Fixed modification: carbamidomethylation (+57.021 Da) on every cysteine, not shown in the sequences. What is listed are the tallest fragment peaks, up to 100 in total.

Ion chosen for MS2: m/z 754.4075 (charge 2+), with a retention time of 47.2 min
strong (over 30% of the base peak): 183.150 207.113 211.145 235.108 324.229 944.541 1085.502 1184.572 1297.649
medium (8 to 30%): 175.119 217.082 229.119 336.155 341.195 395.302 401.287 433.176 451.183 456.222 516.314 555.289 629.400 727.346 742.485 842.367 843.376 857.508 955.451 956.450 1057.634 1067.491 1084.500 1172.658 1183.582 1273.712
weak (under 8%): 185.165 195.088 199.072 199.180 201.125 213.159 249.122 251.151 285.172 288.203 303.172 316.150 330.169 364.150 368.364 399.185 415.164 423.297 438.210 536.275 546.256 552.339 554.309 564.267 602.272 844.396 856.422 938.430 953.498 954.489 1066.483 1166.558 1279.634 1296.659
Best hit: SFTDISDLIDILR (confidence 0.99)
Chemical formula: C67H110N16O23; Explained intensity: 46%; Backbone bonds with an ion: 11 of 12; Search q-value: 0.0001; Measured neutral mass: 1506.800 Da; Stretches of unproven order: S1-F2
Peaks accounted for:
ion	m/z
y8+	944.541
a2+	207.113
b2+	235.108
y11+	1273.712
y10+	1172.658
y9+	1057.634
b4+	451.183
y6+	742.485
y7+	857.508
y5+	629.400
y3+	401.287
y4+	516.314
internal-TD	217.082
y1+	175.119
b4-H2O+	433.176
b3+	336.155
internal-DI	229.119
b5+	564.267
internal-IS	201.125
a5+	536.275
internal-TDI	330.169
internal-DIS	316.150
b5-H2O+	546.256
y2+	288.203
internal-FT	249.122
internal-FTD	364.150
internal-TD-H2O	199.072

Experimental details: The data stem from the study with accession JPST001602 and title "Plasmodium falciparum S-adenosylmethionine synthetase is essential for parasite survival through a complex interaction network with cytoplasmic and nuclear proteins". The sample: organism: Plasmodium falciparum; strain: NF54; extract: streptavidin pull-down of biotinylated proteins; method: nanoLC-MS/MS Orbitrap Exploris 480 DDA positive mode. Protease used: trypsin. Which fragmentation method? HCD.